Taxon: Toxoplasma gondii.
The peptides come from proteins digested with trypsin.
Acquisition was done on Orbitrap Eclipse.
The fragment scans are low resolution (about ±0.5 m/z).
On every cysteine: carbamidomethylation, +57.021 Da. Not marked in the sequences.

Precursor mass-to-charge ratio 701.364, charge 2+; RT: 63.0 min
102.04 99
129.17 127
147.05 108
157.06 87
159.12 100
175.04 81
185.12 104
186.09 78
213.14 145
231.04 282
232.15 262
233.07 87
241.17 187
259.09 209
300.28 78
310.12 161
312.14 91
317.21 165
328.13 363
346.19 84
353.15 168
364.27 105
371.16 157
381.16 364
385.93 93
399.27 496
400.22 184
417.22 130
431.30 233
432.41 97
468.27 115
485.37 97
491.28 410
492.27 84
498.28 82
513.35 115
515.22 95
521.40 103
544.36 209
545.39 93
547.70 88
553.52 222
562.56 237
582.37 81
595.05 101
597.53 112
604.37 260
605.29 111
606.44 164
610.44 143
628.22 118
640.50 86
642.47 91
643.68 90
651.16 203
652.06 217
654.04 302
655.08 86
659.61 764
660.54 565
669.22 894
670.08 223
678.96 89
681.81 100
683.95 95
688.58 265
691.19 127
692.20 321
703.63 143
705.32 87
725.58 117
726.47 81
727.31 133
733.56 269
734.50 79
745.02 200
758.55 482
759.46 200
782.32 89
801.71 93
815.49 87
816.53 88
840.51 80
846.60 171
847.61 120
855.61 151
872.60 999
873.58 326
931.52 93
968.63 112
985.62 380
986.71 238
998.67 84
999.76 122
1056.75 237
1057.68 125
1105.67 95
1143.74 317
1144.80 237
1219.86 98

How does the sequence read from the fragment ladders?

The precursor ion at m/z 701.364 carries charge 2+, so its neutral mass is 1400.713 Da.

The y ions, taken from the C-terminus, build up from water plus a proton (19.018):
y(n) 317.21: +298.19 = a gap that this step does not resolve
y(n) 431.30: +114.09 = N
y(n) 544.36: +113.06 = L/I
y(n) 659.61: +115.25 = D
y(n) 758.55: +98.94 = V
y(n) 872.60: +114.05 = N
y(n) 985.62: +113.02 = L/I
y(n) 1056.75: +71.13 = A
y(n) 1143.74: +86.99 = S
From the end of the y ladder to the whole peptide (MH+): 257.98 = perhaps E + E

From a start of one proton (1.007), the b ions read from the N-terminal end:
b2 259.09: +258.08 = perhaps E + E
b3 346.19: +87.10 = S
b4 417.22: +71.03 = A

Sequence with mass gaps: (258.08 Da)SALNVDLN(298.19 Da). Read L as L or I.

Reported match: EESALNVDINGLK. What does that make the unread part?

Gap 258.08 -> EE (258.085)
Gap 298.19 -> GLK (298.200)
Peptide mass: 1400.715 Da (calculated).

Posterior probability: 0.99
Annotated peaks:
* 317.21 = y3 +GLK
* 431.30 = y4 +N
* 544.36 = y5 +I
* 659.61 = y6 +D
* 758.55 = y7 +V
* 872.60 = y8 +N
* 985.62 = y9 +L
* 1056.75 = y10 +A
* 1143.74 = y11 +S
* 259.09 = b2 +EE
* 346.19 = b3 +S
* 417.22 = b4 +A
* 129.17 = y1-H2O
* 300.28 = y3-NH3
* 642.47 = y6-NH3
* 968.63 = y9-NH3
* 241.17 = b2-H2O
* 328.13 = b3-H2O
* 399.27 = b4-H2O
* 840.51 = b8-H2O
* 692.20 = parent-H2O 2+
* 400.22 = b4-H2O iso1
* 545.39 = y5 iso1
* 759.46 = y7 iso1
* 873.58 = y8 iso1
* 986.71 = y9 iso1
* 1057.68 = y10 iso1
* 1144.80 = y11 iso1